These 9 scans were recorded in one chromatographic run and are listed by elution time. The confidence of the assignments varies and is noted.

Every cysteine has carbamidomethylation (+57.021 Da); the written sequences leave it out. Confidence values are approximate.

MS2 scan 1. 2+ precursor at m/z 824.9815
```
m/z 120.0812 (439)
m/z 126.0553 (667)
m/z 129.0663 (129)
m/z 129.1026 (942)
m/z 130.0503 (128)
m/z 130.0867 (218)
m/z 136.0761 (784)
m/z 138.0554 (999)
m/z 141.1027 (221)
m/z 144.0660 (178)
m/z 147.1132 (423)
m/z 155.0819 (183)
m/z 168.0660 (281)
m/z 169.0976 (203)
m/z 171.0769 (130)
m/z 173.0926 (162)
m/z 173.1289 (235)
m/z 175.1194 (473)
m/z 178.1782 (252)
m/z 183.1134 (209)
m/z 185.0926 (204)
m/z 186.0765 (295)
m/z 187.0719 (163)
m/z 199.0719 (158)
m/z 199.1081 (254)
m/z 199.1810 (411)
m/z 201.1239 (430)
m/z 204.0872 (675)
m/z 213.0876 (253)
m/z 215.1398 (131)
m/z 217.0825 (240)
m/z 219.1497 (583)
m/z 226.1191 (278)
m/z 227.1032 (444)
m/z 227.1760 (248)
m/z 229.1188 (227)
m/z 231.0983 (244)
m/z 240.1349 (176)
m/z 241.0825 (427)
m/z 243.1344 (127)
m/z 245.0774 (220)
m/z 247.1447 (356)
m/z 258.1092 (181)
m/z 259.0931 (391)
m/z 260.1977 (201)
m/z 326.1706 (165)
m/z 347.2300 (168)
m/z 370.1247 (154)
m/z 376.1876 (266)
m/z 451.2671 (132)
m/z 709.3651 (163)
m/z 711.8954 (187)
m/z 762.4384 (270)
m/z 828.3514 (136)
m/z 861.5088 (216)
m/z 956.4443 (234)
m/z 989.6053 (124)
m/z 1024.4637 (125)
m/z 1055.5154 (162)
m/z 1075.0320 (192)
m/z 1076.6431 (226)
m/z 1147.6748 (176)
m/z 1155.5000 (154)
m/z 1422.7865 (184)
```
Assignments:
147.1132  y1 +K
260.1977  y2 +L
347.2300  y3 +S
762.4384  y8
861.5088  y9 +V
989.6053  y10 +K
1076.6431  y11 +S
1147.6748  y12 +A
1422.7865  y15 +SST
711.8954  y15^2+
227.1760  b2 +IL
129.1026  y1-H2O
130.0867  y1-NH3
199.1810  a2
Candidate sequences:
1. ILSSTASKVSSAGLSLK - 99%
Elemental formula: C71H129N19O25
Protein match: Alpha-internexin (Ina, P46660)
Protein's organism: Mus musculus

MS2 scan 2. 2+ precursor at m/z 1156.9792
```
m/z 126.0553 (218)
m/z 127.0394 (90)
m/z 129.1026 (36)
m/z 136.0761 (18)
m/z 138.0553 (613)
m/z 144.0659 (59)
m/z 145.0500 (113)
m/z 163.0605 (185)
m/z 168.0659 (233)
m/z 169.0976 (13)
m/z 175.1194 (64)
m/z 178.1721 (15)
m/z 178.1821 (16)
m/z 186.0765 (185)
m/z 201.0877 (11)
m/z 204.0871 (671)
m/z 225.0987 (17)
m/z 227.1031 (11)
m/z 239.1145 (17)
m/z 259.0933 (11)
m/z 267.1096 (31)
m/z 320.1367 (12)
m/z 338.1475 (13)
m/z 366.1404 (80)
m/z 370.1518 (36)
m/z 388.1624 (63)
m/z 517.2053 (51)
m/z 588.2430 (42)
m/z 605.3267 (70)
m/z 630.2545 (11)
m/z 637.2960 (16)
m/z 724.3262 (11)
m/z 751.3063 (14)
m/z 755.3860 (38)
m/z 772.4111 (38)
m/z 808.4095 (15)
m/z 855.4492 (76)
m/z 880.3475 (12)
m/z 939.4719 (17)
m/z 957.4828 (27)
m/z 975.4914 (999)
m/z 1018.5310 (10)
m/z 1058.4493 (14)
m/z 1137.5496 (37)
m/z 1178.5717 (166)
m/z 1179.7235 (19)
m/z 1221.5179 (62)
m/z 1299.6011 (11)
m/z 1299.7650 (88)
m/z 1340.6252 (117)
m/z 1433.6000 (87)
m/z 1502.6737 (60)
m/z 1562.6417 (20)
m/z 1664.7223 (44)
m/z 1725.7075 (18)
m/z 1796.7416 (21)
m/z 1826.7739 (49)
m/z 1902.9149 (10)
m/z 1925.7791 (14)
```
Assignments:
175.1194  y1 +R
637.2960  y5
724.3262  y6 +S
1058.4493  y10
1221.5179  y11 +Y
1433.6000  y13 +PD
1562.6417  y14 +E
1725.7075  y15 +Y
1796.7416  y16 +A
1925.7791  y17 +E
388.1624  b3 +SYH
517.2053  b4 +E
588.2430  b5 +A
751.3063  b6 +Y
880.3475  b7 +E
370.1518  b3-H2O
136.0761  imm. Y
Candidate sequences:
1. SYHEAYEPDYGGGYSPSYDR - 90%
Elemental formula: C103H133N25O37
Protein match: Tight junction protein 2 (Tjp2, Q9Z0U1)
Protein's organism: Mus musculus

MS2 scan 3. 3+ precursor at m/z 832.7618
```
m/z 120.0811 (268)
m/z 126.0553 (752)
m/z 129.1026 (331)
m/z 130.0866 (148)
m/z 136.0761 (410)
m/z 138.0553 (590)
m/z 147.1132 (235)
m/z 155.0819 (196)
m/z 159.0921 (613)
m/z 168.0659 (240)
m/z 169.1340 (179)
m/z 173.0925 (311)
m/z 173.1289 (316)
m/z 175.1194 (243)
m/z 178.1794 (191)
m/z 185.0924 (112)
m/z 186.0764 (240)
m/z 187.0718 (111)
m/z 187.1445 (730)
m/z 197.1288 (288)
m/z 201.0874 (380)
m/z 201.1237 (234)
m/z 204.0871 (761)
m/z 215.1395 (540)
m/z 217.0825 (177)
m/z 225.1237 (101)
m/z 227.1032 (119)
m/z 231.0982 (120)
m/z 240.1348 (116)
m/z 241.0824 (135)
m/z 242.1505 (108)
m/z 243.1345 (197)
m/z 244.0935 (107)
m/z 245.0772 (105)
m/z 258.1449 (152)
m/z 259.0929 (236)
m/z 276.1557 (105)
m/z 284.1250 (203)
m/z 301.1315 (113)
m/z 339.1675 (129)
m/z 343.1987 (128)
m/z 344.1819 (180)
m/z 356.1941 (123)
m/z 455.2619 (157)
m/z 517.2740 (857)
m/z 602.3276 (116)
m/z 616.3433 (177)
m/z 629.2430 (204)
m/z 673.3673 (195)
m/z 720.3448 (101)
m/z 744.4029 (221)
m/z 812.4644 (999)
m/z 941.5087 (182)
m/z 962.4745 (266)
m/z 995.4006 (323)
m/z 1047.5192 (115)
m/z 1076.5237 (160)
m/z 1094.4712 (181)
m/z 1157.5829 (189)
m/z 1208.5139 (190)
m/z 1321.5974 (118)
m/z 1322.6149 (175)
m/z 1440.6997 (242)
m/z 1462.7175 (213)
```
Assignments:
175.1194  y1 +R
517.2740  y5
616.3433  y6 +V
812.4644  y8 +PV
941.5087  y9 +E
1157.5829  y11 +SE
1440.6997  y14 +PGE
455.2619  b5
Candidate sequences:
1. VVNAAIATASSAPGESEEPVVPSASR - 90%
Elemental formula: C105H174N30O40
Protein match: Spectrin beta chain (Sptbn2, Q68FG2)
Protein's organism: Mus musculus

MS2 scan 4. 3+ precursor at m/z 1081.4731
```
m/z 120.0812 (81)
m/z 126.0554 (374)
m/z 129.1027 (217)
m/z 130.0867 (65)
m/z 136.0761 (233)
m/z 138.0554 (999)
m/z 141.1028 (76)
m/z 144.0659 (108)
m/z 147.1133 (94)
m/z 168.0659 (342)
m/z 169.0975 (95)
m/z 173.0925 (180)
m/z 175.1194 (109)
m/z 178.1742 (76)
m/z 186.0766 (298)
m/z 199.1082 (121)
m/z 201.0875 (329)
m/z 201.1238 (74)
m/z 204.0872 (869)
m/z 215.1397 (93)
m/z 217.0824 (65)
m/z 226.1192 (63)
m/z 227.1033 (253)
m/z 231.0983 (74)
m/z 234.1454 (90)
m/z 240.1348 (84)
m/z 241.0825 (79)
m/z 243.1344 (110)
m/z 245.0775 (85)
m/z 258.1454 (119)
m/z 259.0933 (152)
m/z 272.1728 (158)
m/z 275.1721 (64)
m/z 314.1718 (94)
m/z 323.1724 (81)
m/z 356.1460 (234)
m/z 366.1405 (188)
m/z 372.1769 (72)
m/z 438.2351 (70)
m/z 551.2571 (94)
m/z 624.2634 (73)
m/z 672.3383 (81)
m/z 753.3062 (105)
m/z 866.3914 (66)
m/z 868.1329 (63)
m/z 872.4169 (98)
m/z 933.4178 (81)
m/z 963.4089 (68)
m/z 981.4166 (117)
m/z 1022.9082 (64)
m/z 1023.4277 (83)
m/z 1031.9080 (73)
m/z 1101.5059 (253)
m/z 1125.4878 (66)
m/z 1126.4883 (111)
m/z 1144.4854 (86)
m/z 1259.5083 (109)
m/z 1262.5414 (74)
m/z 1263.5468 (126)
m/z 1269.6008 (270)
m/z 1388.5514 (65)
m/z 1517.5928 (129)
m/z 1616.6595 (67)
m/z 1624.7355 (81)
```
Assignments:
147.1133  y1 +K
275.1721  y2 +Q
438.2351  y3 +Y
672.3383  y5 +SF
872.4169  y7 +AE
201.0875  b2 +AE
314.1718  b3 +L
129.1027  y1-H2O
130.0867  y1-NH3
258.1454  y2-NH3
173.0925  a2
120.0812  imm. F
136.0761  imm. Y
Candidate sequences:
1. AELEEMEEVHPSDEEEEETKAESFYQK - 90%
Elemental formula: C137H204N32O57S
Protein match: Microtubule-associated protein 1A (Map1a, Q9QYR6)
Protein's organism: Mus musculus
Another precursor seems to contribute: ELDEHELDYDEEVPEEPAPAAQEEEAEK, charge 3, m/z 1080.80; its peaks: b2 243.1344, b5 624.2634, b6 753.3062, b7 866.3914, y8 933.4178, b8 981.4166, y10 1101.5059, b9 1144.4854, b10 1259.5083, y12 1269.6008, b11 1388.5514, b12 1517.5928, b13 1616.6595, y15 1624.7355

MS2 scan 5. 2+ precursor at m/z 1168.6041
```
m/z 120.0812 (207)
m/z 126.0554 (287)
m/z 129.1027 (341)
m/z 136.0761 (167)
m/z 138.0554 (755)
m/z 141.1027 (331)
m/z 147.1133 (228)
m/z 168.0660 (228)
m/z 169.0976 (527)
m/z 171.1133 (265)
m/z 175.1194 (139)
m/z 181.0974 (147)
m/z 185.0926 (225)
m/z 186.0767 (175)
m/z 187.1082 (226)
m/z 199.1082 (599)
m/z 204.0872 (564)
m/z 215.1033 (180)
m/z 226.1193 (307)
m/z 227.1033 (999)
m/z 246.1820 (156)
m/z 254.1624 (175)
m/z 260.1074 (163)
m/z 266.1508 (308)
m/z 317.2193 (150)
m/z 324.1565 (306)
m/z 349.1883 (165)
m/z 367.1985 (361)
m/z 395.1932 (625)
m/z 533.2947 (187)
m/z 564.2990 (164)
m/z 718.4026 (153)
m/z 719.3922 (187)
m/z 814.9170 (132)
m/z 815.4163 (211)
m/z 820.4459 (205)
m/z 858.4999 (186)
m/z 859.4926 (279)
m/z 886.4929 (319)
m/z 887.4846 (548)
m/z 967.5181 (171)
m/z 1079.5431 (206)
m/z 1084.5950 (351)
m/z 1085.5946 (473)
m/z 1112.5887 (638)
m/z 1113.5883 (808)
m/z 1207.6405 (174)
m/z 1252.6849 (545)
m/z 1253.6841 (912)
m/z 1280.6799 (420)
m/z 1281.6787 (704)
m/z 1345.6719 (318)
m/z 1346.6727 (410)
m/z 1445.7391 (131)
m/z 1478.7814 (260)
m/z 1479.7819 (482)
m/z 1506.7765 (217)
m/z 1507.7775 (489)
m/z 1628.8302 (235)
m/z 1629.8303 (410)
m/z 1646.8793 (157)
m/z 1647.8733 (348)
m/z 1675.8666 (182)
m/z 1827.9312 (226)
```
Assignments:
147.1133  y1 +K
246.1820  y2 +V
564.2990  y6
1079.5431  y10
1207.6405  y11 +K
215.1033  b2 +DV
129.1027  y1-H2O
187.1082  a2
Candidate sequences:
1. DVAGDASESALLKCIELSSGSVK - 90%
Elemental formula: C97H166N26O38S

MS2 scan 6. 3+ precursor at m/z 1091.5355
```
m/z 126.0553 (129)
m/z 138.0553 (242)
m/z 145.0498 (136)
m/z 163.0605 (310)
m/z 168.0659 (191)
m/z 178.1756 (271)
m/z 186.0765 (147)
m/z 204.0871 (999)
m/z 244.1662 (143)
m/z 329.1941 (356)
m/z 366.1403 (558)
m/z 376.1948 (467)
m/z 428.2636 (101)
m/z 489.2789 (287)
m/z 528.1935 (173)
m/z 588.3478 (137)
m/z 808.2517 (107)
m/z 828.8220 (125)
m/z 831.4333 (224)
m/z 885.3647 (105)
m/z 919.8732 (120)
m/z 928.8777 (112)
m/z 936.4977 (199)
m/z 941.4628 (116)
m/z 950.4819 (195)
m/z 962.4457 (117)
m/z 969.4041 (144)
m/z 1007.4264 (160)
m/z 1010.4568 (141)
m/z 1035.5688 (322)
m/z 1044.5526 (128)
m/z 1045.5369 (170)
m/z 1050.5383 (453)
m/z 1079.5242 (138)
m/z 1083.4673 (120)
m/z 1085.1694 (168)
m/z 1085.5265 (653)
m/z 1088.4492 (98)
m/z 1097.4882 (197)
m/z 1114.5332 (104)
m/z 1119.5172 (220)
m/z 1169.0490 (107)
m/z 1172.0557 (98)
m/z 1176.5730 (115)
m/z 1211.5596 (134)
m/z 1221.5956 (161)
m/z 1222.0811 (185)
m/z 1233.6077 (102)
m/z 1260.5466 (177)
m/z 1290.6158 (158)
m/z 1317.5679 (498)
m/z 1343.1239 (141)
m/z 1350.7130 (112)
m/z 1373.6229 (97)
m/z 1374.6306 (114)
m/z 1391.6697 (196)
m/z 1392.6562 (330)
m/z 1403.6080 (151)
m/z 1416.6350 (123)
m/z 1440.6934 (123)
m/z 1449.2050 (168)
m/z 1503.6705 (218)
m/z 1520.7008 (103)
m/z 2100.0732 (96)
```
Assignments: none made
Candidate sequences: no reliable match

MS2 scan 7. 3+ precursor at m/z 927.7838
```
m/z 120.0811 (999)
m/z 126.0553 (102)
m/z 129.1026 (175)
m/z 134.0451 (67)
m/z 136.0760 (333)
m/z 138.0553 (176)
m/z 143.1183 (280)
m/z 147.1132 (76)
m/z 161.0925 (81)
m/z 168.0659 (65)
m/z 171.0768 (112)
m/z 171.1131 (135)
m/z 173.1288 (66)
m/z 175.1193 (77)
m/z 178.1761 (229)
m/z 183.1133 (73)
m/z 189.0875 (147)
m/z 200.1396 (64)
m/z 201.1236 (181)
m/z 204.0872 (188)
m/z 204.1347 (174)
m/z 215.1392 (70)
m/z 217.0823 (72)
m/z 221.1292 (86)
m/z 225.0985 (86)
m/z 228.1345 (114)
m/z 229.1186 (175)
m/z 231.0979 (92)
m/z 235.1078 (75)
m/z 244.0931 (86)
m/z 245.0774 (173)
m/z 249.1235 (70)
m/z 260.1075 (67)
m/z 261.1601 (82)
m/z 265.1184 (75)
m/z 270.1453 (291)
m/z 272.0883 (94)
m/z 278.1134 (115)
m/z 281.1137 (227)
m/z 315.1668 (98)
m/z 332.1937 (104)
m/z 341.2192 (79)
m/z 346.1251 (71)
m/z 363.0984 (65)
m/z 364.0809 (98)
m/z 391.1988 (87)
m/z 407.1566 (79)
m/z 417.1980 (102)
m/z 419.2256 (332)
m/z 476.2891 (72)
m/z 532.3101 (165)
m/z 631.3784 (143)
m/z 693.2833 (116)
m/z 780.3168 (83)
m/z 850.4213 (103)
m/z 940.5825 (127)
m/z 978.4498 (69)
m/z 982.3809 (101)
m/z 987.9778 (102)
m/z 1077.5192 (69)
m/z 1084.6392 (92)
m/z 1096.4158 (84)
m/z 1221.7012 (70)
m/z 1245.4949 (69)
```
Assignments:
147.1132  y1 +K
204.1347  y2 +G
332.1937  y3 +Q
419.2256  y4 +S
532.3101  y5 +I
631.3784  y6 +V
940.5825  y9 +PLV
1084.6392  y11 +GS
1221.7012  y12 +H
987.9778  y18^2+
189.0875  b2 +ST
417.1980  b4 +VE
129.1026  y1-H2O
315.1668  y3-NH3
171.0768  b2-H2O
270.1453  b3-H2O
161.0925  a2
173.1288  int. TV-CO
183.1133  int. TV-H2O
200.1396  int. NI-CO
201.1236  int. TV
228.1345  int. NI
229.1186  int. VE
261.1601  int. IF
278.1134  int. YN
391.1988  int. YNI
407.1566  int. EYN
120.0811  imm. F
136.0760  imm. Y
Candidate sequences:
1. STVEYNIFEGMECHGSPLVVISQGK - 99%
Elemental formula: C121H189N31O40S2
Protein match: Dihydropyrimidinase-related protein 1 (Crmp1, P97427)
Protein's organism: Mus musculus

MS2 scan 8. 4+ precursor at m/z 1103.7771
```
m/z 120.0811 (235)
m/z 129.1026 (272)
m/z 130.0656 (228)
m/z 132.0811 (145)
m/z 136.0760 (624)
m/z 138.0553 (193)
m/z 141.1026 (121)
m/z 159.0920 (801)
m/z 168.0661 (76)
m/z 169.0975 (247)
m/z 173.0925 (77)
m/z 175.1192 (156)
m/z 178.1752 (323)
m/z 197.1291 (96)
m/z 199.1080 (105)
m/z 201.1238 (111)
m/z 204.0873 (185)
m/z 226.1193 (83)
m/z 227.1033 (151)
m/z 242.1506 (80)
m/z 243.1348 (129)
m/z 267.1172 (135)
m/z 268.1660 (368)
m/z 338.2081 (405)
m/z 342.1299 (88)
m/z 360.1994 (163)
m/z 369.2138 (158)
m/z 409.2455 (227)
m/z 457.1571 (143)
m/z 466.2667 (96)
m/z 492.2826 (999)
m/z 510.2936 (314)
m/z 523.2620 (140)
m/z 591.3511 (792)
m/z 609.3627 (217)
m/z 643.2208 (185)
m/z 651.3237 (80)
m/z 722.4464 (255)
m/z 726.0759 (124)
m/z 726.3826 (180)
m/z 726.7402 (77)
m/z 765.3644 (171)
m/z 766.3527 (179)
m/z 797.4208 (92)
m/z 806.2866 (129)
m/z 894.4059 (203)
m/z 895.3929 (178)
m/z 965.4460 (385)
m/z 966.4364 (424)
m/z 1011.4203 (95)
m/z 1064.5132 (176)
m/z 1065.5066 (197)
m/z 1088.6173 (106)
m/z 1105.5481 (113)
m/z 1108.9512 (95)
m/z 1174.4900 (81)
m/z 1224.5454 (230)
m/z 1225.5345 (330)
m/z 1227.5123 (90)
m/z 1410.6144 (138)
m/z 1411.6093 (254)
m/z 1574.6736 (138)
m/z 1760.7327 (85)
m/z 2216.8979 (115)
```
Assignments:
175.1192  y1 +R
360.1994  y3 +GQ
523.2620  y4 +Y
651.3237  y5 +Q
765.3644  y6 +N
894.4059  y7 +E
965.4460  y8 +A
1064.5132  y9 +V
1224.5454  y10 +C
1410.6144  y11 +W
338.2081  b3 +[Gln->pyro-Glu]-QIL
197.1291  a2
268.1660  int. PAV
342.1299  int. PED
457.1571  int. PEDD
643.2208  int. PEDDGE
136.0760  imm. Y
159.0920  imm. W
Candidate sequences:
1. [Gln->pyro-Glu]-QILSTVIYESELQLELPAVSPEDDGEYWCVAENQYGQR - 90%
Elemental formula: C195H291N47O68S
Protein match: Myelin-associated glycoprotein (MAG, P20916)
Protein's organism: Homo sapiens

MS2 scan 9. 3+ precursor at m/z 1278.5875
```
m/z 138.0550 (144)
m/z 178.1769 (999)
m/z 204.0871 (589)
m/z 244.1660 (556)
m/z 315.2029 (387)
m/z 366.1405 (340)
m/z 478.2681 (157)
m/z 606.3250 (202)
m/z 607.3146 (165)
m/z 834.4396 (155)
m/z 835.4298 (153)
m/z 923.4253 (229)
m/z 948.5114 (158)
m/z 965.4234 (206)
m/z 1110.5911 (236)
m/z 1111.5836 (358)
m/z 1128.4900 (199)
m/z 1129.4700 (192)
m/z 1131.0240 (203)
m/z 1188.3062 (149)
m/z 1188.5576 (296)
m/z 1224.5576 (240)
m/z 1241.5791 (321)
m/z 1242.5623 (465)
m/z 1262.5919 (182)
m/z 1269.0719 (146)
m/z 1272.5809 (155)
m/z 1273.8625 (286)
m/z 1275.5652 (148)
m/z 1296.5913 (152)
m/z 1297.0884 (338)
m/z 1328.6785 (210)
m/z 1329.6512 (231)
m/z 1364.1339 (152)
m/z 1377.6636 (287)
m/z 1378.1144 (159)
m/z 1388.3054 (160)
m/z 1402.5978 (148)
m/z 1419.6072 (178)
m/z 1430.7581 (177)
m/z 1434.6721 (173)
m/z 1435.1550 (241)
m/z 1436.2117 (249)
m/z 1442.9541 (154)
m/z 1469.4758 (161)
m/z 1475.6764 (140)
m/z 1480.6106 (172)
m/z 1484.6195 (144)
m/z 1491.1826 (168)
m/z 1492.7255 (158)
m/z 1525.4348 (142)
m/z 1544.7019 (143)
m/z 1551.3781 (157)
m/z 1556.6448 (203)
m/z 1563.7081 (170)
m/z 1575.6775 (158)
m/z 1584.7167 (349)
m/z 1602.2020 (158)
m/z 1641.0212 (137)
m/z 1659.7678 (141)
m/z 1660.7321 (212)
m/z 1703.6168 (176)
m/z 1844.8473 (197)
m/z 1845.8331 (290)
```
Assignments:
244.1660  y2 +PK
315.2029  y3 +A
478.2681  y4 +Y
606.3250  y5 +Q
834.4396  y7 +EV
1110.5911  y9 +YL
1435.1550  y25^2+
1563.7081  y28^2+ +AGE
965.4234  b9
1128.4900  b10 +Y
1491.1826  y26-NH3^2+
1272.5809  parent-H2O^3+
Candidate sequences:
1. SIQYTDAGEYVCTASNTIGQDSQSM[Oxidation]YLEVQYAPK - 90%
Elemental formula: C164H249N41O61S2
Protein match: Neural cell adhesion molecule 1 (NCAM1, P31836)
Protein's organism: Bos taurus

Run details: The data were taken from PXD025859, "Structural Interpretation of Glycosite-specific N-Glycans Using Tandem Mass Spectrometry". Recorded for this sample: organism: Mus musculus; material: brain; treatment: sialidase. enzyme=trypsin. MS2 spectra: HCD, acquired on Orbitrap Fusion Lumos.